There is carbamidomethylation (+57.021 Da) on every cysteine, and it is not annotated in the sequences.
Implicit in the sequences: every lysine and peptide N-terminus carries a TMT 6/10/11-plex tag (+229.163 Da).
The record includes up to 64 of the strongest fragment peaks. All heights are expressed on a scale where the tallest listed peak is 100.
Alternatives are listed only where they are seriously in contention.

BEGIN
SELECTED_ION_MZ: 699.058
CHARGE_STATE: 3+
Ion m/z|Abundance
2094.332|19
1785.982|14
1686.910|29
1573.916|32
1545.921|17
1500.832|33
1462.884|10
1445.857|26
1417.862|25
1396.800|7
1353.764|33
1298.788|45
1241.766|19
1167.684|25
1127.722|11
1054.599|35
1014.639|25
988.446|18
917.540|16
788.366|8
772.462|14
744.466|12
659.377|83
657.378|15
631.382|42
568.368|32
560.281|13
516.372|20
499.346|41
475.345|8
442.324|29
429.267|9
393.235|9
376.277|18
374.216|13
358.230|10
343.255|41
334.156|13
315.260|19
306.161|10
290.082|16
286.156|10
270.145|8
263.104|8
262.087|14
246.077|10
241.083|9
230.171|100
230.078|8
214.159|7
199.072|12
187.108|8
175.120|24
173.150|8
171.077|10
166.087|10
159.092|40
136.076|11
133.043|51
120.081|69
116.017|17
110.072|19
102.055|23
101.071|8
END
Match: QALDKLNGFQLENF
Reliability: secure
Molecular formula: C90[13C]8H153N21[15N]2O27; Calculated monoisotopic mass: 2094.1515 Da; Matched intensity: 32%; Protein match: Insulin-like growth factor 2 mRNA-binding protein 3 (IGF2BP3, O00425); Protein positions: 134-147; Species: Homo sapiens; Precursor neutral mass: 2094.152 Da; Peptide ends: one end was not made by the enzyme; Residues whose order the peaks leave open: L3-D4, L11-N13
Annotated peaks: [(101.071, "Imm-Q"), (102.055, "Imm-E"), (120.081, "Imm-F"), (166.087, "y1"), (230.171, "whole tag"), (263.104, "y2-17"), (358.230, "b1"), (429.267, "b2"), (657.378, "b4"), (1014.639, "b5"), (1127.722, "b6"), (1241.766, "b7"), (1298.788, "b8"), (1417.862, "a9"), (1445.857, "b9"), (1545.921, "a10"), (1573.916, "b10")]

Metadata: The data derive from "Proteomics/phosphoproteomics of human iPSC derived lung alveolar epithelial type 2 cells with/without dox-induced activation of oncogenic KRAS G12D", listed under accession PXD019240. The sample was prepared from Homo sapiens. The sample: strain: iPSC line with NKX2-1 GFP and SFTPC tdTomato reporters; material: iPSC-derived alveolar epithelial type 2 cells; genotype: doxycycline-inducible KRAS G12D in AAVS1; extract: whole proteome; tmt mix: doxycycline vs vehicle. Proteins were cut into peptides with trypsin. Acquisition was done on Q Exactive HF-X. Charge deconvolution was applied to those fragments whose charge was readable.